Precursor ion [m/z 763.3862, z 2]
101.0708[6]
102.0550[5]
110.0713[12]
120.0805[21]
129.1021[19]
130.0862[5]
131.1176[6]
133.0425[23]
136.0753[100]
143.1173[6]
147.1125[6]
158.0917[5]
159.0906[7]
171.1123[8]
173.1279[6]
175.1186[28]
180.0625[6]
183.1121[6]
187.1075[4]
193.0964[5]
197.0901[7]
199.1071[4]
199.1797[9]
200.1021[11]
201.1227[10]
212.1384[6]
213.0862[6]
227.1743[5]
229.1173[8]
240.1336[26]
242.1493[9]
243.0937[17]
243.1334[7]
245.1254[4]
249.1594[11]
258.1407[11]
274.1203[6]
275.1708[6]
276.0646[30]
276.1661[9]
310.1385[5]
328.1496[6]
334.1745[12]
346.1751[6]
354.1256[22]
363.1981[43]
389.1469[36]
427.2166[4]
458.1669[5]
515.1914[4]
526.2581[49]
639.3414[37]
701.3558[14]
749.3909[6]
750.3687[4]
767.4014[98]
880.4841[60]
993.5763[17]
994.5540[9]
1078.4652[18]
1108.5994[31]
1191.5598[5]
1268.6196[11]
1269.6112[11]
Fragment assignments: {"y1 +R": 175.1186, "y2 +T": 276.1661, "y3 +S": 363.1981, "y4 +Y": 526.2581, "y5 +L": 639.3414, "y6 +Q": 767.4014, "y7 +I": 880.4841, "y8 +L": 993.5763, "y9 +D": 1108.5994, "y10 +C(+57.02)": 1268.6196, "b3 +GSI": 258.1407, "y1-NH3": 158.0917, "y3-NH3": 346.1751, "y6-H2O": 749.3909, "y6-NH3": 750.3687, "b3-H2O": 240.1336, "b5-H2O": 515.1914, "int. SI-CO": 173.1279, "int. SI-H2O": 183.1121, "int. LI-CO": 199.1797, "int. SI": 201.1227, "int. LI": 227.1743, "int. DL": 229.1173, "int. IQ": 242.1493, "int. IC(+57.02)": 274.1203, "int. C(+57.02)D": 276.0646, "int. IC(+57.02)D": 389.1469, "immonium Q": 101.0708, "immonium C(cam)": 133.0425, "immonium Y": 136.0753}
Candidate: GSIC(+57.02)DLIQLYSTR 99%
PTMs: carbamidomethylation on C4
Mass error: -1.8 ppm
Explained intensity: 70%
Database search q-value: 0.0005
Neutral mass: 1524.758 Da

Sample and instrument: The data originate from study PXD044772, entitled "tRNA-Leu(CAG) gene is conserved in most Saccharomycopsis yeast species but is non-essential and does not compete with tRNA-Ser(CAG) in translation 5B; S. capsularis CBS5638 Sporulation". Organism(s): Saccharomycopsis capsularis. Conditions of this sample: strain: CBS5638; material: cells; treatment: sporulation; time: 24 days; medium: YM agar. For digestion, trypsin was used. What were the spectra measured on? Q Exactive. Fragment m/z values are singly charged equivalents where a charge could be assigned, and as recorded otherwise.